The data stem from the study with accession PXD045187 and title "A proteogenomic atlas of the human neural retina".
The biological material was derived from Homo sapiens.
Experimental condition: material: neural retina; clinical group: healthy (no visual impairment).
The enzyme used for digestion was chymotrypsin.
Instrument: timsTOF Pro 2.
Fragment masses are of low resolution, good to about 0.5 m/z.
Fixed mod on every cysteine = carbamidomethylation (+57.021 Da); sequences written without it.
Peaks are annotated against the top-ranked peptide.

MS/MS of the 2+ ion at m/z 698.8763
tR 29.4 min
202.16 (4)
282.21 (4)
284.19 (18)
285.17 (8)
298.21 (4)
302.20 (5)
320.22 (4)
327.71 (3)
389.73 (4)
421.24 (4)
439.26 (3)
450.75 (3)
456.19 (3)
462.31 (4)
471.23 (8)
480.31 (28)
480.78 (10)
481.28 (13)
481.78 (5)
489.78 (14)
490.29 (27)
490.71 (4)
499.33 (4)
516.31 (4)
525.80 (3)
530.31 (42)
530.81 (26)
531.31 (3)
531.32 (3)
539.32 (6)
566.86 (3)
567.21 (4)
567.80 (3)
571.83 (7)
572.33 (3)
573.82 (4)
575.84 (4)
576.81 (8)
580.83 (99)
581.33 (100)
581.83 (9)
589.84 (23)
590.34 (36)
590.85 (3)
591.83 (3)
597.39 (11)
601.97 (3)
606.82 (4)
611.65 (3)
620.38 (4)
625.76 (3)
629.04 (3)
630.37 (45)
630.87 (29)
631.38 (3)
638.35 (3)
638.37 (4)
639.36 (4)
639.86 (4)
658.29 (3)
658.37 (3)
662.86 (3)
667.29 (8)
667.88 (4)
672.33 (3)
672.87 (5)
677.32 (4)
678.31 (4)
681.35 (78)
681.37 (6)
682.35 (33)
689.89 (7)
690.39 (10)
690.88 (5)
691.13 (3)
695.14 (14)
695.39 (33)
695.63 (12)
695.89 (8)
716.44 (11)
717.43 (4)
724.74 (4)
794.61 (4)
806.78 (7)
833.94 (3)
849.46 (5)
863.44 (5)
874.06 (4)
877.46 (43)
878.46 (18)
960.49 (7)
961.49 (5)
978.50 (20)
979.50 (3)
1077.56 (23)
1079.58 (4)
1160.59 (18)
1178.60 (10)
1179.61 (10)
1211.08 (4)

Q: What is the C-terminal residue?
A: Threonine [T].

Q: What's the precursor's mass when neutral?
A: From (m/z − 1.00728) × 2 we get 1395.738 Da.

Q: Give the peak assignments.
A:
y(3)	320.22
y(7)	716.44
b(2)	285.17
b(4)	471.23
b(6)	681.35
b(8)	877.46
b(9)	978.50
b(9)(2+)	489.78
b(10)	1077.56
b(11)	1178.60
b(11)(2+)	589.84
y(3)-H2O	302.20
b(9)-H2O	960.49
b(11)-H2O	1160.59
a(8)	849.46
y(7) isotope	717.43
b(8) isotope	878.46
b(9)-H2O isotope	961.49
b(9) isotope	979.50

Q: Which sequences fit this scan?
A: FHGEPIPVTVTVT [99%]

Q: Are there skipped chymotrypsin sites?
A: Number missed: 1, directly after F1.

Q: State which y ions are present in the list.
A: y3 and y7.

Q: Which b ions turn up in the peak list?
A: b2, b4, b6, b8, b9, b10 and b11.

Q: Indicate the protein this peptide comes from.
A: S-arrestin (SAG, P10523), residues 219 to 231.